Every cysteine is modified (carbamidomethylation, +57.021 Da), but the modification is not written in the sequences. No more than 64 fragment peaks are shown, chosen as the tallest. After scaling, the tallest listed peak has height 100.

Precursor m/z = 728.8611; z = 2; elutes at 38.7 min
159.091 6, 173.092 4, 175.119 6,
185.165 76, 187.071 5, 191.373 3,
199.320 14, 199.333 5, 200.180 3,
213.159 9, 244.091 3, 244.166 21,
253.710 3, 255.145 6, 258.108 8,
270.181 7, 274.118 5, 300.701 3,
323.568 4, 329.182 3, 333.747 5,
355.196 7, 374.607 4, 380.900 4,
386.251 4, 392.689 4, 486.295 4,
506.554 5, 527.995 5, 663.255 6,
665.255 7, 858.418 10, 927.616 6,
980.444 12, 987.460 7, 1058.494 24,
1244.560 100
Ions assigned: y2 +PK at 244.17; y4 +IE at 486.30; y7 +ENE at 858.42; y8 +E at 987.46; y9 +A at 1058.49; y11 +GE at 1244.56; b2 +VI at 213.16; b3 +G at 270.18; y3-H2O at 355.20; a2 at 185.17; GE internal at 187.07; EN internal at 244.09; GEA internal at 258.11
Peptide candidates:
1) VIGEAEENEIEPK: 99%
Modified residues: none | Molecular formula: C62H101N15O25 | Calculated mass: 1455.7093 Da | Precursor error: -1.1 ppm | Share of listed intensity explained: 69% | Bonds covered: 7 of 12

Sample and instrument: Sample: Schistosoma mansoni. Recorded for this sample: material: esophageal fragment of adult worm; time: adult, 45 days after mouse infection. Digest: trypsin. Instrument: Q Exactive HF.